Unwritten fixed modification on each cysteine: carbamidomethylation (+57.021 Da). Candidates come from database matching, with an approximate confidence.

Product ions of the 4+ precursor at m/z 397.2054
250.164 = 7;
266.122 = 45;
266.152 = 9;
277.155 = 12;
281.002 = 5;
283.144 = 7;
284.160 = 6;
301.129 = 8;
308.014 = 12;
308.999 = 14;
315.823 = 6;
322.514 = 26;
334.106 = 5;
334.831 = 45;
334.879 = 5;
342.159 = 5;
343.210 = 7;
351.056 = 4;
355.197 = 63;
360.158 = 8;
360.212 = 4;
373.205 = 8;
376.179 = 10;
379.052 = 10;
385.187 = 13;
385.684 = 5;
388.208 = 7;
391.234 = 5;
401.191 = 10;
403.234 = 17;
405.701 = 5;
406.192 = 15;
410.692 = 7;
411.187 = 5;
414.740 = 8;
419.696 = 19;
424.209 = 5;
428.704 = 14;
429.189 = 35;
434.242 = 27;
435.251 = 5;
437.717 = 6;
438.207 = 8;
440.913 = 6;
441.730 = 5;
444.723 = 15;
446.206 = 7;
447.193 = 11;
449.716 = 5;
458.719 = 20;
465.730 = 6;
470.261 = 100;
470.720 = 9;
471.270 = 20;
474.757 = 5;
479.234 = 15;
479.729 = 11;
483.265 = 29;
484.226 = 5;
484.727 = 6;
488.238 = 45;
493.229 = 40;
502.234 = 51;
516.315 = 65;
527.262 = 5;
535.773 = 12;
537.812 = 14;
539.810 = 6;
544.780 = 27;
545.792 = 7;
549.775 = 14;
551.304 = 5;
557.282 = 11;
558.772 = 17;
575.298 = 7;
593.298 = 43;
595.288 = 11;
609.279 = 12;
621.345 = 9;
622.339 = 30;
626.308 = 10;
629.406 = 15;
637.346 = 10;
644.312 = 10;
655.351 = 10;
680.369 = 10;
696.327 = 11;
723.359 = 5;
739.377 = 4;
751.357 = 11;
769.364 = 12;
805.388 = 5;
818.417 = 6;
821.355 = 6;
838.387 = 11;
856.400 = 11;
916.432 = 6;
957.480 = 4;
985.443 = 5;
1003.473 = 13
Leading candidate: GAHYKPDFSLPEPK (high)
PTMs: none; Calculated monoisotopic mass: 1584.7936 Da; Explained intensity: 34%; Cleavages seen: 8 of 13; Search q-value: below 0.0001; Measured neutral mass: 1584.792 Da; Order taken from the database: G1-H3, P6-D7, E12-K14
Peak annotations:
y3 373.205
y4 470.261
b3 266.122
b4 429.189
b5 557.282
b7 769.364
b7++ 385.187
b8 916.432
b8++ 458.719
b9 1003.473
b9++ 502.234
b10++ 558.772
y3-H2O 355.197
b7-H2O 751.357
b7-H2O++ 376.179
b8-H2O++ 449.716
b9-H2O 985.443
b9-H2O++ 493.229
b10-H2O++ 549.775
a4 401.191

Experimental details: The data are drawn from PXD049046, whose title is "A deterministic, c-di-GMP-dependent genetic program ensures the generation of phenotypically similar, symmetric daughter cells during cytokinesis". Species: Myxococcus xanthus. Sample details: material: cells; treatment: biotin 100 µM and cephalexin 35 µg/ml; time: 4 h; medium: 1% CTT liquid medium; extract: streptavidin enrichment of biotinylated proteins, on-bead tryptic digest. Peptides were generated by digestion with trypsin. Instrument used: Orbitrap Exploris 480. Fragmentation used: HCD.